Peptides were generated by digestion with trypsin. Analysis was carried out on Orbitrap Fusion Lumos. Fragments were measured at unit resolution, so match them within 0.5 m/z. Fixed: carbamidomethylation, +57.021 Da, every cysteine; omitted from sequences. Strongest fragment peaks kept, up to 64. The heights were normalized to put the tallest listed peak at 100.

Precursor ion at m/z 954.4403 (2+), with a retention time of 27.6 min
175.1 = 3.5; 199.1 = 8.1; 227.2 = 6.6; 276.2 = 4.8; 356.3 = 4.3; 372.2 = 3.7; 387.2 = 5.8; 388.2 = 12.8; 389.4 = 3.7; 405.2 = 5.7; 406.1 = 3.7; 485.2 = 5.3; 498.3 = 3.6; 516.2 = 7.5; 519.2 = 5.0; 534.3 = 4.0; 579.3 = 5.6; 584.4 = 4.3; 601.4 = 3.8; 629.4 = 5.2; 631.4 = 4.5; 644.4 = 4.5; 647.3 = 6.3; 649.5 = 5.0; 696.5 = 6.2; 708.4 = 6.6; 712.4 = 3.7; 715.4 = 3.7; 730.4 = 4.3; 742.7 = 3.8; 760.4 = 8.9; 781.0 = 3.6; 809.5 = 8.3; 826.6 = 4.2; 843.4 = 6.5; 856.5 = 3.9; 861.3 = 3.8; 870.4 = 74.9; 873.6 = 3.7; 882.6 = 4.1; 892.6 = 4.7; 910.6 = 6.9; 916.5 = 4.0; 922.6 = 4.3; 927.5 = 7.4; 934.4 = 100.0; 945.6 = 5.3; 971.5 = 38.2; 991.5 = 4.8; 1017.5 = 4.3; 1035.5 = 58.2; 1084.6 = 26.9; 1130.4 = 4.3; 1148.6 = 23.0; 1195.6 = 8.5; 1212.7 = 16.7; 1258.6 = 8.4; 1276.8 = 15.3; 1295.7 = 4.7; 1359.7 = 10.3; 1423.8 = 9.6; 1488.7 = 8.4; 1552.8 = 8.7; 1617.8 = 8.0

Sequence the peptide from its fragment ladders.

The precursor appears at m/z 954.4403 with charge 2+; its neutral mass is 1906.866 Da.

y series, read from the C-terminus, starting from water plus a proton (19.018):
y1 175.1: +156.1 = R
y 579.3: +404.2 = a gap, left open
y 708.4: +129.1 = E
y 934.4: +226.0 = possibly E + P, or L/I + L/I (order not shown)
y 1035.5: +101.1 = T
y 1148.6: +113.1 = L/I
y 1276.8: +128.2 = K/Q
y 1423.8: +147.0 = possibly F, or M(+15.99)
y 1552.8: +129.0 = E
Difference between MH+ and the last y ion: 355.1 = a gap, left open

Take a proton (1.007) as the start and read the b series from the N-terminus:
b2 227.2: +226.2 = possibly E + P, or L/I + L/I (order not shown)
b3 356.3: +129.1 = E
b4 485.2: +128.9 = E
b6 760.4: +275.2 = possibly C(+57.02) + D, or F + K/Q, or K/Q + M(+15.99) (order not shown)
b7 873.6: +113.2 = L/I

Partial sequence: {226.2}EE{147.0}(K/Q)LT{226.0}E{404.2}R. L stands for leucine or isoleucine, which have the same mass.

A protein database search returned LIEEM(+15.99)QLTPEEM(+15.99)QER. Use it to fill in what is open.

226.2: LI, 226.168 by calculation
147.0: M(+15.99), 147.035 by calculation
226.0: PE, 226.095 by calculation
404.2: M(+15.99)QE, 404.137 by calculation
Calculated mass 1906.865 Da; observed 1906.866 Da.

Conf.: almost certain
Annotated peaks:
| m/z | ion |
|---|---|
| 175.1 | y1 |
| 199.1 | a2 |
| 227.2 | b2 |
| 356.3 | b3 |
| 485.2 | b4 |
| 579.3 | y4 |
| 708.4 | y5 |
| 712.4 | y11++ |
| 760.4 | b6 |
| 856.5 | b7-NH3 |
| 873.6 | b7 |
| 916.5 | y7-H2O |
| 934.4 | y7 |
| 945.6 | precursor-H2O++ |
| 1017.5 | y8-H2O |
| 1035.5 | y8 |
| 1148.6 | y9 |
| 1258.6 | y10-H2O |
| 1276.8 | y10 |
| 1423.8 | y11 |
| 1552.8 | y12 |